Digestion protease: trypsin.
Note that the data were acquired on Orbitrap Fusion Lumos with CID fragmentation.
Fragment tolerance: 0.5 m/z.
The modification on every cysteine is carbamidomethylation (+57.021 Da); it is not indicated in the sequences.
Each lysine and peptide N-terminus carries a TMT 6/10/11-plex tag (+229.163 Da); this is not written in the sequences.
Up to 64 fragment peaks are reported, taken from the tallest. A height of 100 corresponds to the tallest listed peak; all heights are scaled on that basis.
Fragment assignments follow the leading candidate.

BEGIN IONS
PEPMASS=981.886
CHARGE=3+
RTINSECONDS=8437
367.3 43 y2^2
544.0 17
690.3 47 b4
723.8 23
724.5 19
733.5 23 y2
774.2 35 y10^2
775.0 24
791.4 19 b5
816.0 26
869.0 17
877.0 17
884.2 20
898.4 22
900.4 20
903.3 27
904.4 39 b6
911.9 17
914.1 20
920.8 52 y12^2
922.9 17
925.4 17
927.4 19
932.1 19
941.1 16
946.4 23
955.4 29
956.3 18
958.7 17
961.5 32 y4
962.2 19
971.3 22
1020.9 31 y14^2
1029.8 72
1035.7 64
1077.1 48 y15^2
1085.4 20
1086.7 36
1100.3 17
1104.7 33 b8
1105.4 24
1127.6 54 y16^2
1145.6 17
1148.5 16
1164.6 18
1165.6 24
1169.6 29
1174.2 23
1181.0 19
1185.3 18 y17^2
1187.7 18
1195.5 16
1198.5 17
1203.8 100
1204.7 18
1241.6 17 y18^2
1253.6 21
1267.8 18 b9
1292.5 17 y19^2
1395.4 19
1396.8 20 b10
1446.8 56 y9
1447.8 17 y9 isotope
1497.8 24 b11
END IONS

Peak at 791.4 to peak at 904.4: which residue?
The match is leucine or isoleucine (L/I): gap 113.0, residue mass 113.1.

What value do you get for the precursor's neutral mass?
Taking the proton mass 1.00728 off the m/z and then multiplying by 3 gives 2942.636 Da.

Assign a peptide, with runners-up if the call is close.
MTLDTLSIYETPSMGLLDKK (confidence 99%)

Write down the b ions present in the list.
b4, b5, b6, b8, b9, b10 and b11.

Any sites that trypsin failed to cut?
It contains 1, located after K19.

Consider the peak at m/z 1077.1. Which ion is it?
The ion y15^2 accounts for m/z 1077.1: the last 15 residues (LSIYETPSMGLLDKK), charge 2+.

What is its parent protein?
Eukaryotic translation initiation factor 3 subunit B (EIF3B, P55884), residues 441 to 460.